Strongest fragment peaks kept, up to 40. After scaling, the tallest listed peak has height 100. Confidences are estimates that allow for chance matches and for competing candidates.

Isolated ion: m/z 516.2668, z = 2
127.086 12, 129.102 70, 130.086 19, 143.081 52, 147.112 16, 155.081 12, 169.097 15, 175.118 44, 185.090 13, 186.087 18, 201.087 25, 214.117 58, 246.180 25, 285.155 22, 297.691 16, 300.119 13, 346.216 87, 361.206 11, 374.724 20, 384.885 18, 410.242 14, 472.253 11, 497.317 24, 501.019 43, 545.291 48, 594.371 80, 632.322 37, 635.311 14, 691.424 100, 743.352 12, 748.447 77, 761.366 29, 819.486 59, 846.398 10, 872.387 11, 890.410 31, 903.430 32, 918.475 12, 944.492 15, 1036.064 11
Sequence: KGPNYAPER
Confidence in the match: 90%
Modified residues: none; Formula: C45H70N14O14; Mass error: -0.5 ppm; Backbone bonds with an ion: 5 of 8; Observed mass: 1030.519 Da
Explained peaks: 169.097 [b2-NH3]; 175.118 [y1]; 472.253 [y4]; 635.311 [y5]; 846.398 [y7]; 903.430 [y8]
Probable co-eluting peptide: AAEESPSDVK, charge 2, m/z 516.75; its peaks: 143.081 [b2]; 147.112 [y1]; 246.180 [y2]; 361.206 [y3]; 545.291 [y5]; 632.322 [y6]; 761.366 [y7]; 890.410 [y8]

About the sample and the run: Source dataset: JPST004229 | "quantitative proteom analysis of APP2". The sample derives from Arabidopsis thaliana. Digestion: trypsin. How were the spectra acquired? On Orbitrap Exploris 480, using HCD.